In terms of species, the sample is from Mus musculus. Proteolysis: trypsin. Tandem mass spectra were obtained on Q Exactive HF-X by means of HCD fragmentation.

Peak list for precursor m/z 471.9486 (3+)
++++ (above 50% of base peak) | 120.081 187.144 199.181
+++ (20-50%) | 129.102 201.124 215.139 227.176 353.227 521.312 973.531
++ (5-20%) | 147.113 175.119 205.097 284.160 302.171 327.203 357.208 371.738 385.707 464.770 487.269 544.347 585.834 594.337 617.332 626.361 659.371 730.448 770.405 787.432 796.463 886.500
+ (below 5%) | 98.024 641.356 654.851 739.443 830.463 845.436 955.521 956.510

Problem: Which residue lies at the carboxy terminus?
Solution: Lysine, K.

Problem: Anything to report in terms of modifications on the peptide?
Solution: Modifications to report: none.

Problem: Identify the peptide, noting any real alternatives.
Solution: LITLSVQDAPTKK (99%)

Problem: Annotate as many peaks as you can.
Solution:
m/z 147.113: y1
m/z 544.347: y5
m/z 659.371: y6
m/z 787.432: y7
m/z 886.500: y8
m/z 973.531: y9
m/z 487.269: y9²⁺
m/z 594.337: y11²⁺
m/z 227.176: b2
m/z 129.102: y1-H2O
m/z 641.356: y6-H2O
m/z 770.405: y7-NH3
m/z 385.707: y7-NH3²⁺
m/z 955.521: y9-H2O
m/z 956.510: y9-NH3
m/z 199.181: a2
m/z 284.160: int TLS-H2O
m/z 302.171: int TLS
m/z 327.203: int PTK

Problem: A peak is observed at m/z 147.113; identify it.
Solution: m/z 147.113 is y1: the last residue (K), charge 1+.

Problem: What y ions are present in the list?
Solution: y1, y5, y6, y7, y8, y9 and y11.

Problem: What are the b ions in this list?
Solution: b2.